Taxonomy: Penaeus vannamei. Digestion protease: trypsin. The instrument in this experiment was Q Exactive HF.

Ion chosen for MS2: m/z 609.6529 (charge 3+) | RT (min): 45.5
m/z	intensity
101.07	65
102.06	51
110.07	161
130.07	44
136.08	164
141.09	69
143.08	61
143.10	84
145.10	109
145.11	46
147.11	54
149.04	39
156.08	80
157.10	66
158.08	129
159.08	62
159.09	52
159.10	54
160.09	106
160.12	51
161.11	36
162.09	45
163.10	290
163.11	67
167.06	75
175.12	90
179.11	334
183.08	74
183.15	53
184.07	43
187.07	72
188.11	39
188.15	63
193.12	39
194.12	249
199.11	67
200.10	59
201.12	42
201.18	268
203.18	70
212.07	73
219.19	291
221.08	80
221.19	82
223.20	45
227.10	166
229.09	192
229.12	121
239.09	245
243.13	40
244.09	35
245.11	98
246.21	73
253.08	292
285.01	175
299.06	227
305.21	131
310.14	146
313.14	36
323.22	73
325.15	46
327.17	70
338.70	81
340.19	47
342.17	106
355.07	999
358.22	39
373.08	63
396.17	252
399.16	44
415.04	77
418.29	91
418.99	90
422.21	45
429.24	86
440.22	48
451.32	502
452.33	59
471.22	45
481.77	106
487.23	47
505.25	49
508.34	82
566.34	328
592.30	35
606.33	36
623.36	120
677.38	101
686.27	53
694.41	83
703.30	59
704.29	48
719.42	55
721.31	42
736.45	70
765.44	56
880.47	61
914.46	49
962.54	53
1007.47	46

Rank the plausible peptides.
NNLESYILDAQDK[iTRAQ8plex] 0.99

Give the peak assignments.
m/z 101.07: imm Q
m/z 102.06: imm E
m/z 136.08: imm Y
m/z 212.07: b2-17
m/z 229.09: b2
m/z 325.15: b3-17
m/z 338.70: y3-18(2+)
m/z 342.17: b3
m/z 451.32: y1
m/z 471.22: b4
m/z 566.34: y2
m/z 677.38: y3-17
m/z 694.41: y3
m/z 703.30: b6-18
m/z 704.29: b6-17
m/z 721.31: b6
m/z 765.44: y4
m/z 880.47: y5

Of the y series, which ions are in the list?
y1, y2, y3, y4 and y5.

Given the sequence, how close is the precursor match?
We calculate m/z 609.6528, so the error is +0.2 ppm.

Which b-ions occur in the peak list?
b2, b3, b4 and b6.